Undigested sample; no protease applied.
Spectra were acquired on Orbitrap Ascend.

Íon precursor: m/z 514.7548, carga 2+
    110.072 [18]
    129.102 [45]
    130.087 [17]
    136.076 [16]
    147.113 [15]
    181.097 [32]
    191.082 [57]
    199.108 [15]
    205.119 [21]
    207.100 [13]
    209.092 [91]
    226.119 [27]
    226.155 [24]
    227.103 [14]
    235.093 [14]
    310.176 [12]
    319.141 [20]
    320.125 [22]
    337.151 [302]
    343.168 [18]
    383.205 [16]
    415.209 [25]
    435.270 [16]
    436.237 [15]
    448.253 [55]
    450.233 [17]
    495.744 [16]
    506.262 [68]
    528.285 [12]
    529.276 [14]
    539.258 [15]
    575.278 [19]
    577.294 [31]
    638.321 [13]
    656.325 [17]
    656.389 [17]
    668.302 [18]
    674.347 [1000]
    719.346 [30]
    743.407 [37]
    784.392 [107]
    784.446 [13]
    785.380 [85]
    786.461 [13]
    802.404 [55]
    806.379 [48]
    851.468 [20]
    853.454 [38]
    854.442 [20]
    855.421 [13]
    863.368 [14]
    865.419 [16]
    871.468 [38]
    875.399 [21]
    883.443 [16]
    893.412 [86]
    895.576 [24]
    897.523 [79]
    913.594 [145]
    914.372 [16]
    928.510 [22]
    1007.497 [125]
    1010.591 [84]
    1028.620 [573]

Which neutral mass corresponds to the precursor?
The value is 1027.495 Da, the product of (m/z − 1.00728) and 2.

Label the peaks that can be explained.
205.119 y2, 448.253 y4, 577.294 y5, 674.347 y6, 802.404 y7, 450.233 y8(2+), 227.103 b2, 784.392 y7-H2O, 785.380 y7-NH3, 209.092 b2-H2O, 337.151 b3-H2O, 719.346 b6-H2O, 806.379 b7-H2O, 893.412 b8-H2O, 199.108 a2, 226.119 int. PQ, 383.205 int. PER

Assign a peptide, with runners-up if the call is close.
  EPQPERSSV (0.99)

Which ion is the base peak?
Identity of m/z 674.347: y6 - the last 6 residues (PERSSV), charge 1+.

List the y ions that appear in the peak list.
y2, y4, y5, y6, y7 and y8.

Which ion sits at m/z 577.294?
m/z 577.294 is due to y5, that is, the last 5 residues (ERSSV), charge 1+.